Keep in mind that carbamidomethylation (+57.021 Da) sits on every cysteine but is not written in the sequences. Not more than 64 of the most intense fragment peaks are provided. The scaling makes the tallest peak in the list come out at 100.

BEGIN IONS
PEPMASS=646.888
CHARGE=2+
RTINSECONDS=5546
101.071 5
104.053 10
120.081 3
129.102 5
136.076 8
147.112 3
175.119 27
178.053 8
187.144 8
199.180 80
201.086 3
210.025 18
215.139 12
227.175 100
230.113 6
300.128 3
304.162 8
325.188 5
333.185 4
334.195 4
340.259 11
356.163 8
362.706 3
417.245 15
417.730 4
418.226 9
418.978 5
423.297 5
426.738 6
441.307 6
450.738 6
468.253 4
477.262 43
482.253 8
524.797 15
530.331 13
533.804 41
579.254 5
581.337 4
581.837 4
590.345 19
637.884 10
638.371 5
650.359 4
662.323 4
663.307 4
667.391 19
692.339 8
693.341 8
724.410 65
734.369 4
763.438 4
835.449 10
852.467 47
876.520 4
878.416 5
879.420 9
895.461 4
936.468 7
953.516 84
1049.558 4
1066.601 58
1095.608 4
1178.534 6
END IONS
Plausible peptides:
* LLLTQGHLLER (almost certain, 99%)
Formula: C58H101N17O16
Explained intensity: 81%
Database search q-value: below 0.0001
Precursor neutral mass: 1291.761 Da
Identified fragments: b2 227.175, y8 953.516, a2 199.180, y6 724.410, y9 1066.601, y7 852.467, y8²⁺ 477.262, y9²⁺ 533.804, y1 175.119, y10²⁺ 590.345, y5 667.391, y9-H2O²⁺ 524.797, y3 417.245, y4 530.331, LT internal 215.139, b3 340.259, y7-NH3 835.449, precursor-H2O²⁺ 637.884, y7-NH3²⁺ 418.226, y2 304.162, LT-CO internal 187.144, b4 441.307, TQ internal 230.113, y7²⁺ 426.738, precursor-NH3²⁺ 638.371, b4-H2O 423.297, Q immonium 101.071, y8-H2O²⁺ 468.253, y7-H2O²⁺ 417.730, y5²⁺ 334.195, y10-NH3²⁺ 581.837, y5-NH3 650.359, y10-H2O²⁺ 581.337, y6²⁺ 362.706
Probably co-isolated: IGGNAWLMDSAR (2+), giving y3 333.185, y5 579.254, y6 692.339, y7 878.416

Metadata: Origin (species): Pseudomonas aeruginosa PAO1. Cells lysed by sonication; protein precipitated with ammonium acetate in methanol, reduced, alkylated and digested with trypsin; nanoLC-MS/MS on an EASY-nLC 1000 with a Q Exactive Plus, label-free shotgun proteomics. Sample details: strain: PAO1; material: cell lysate; medium: iron-starvation medium. Proteins were proteolysed with trypsin.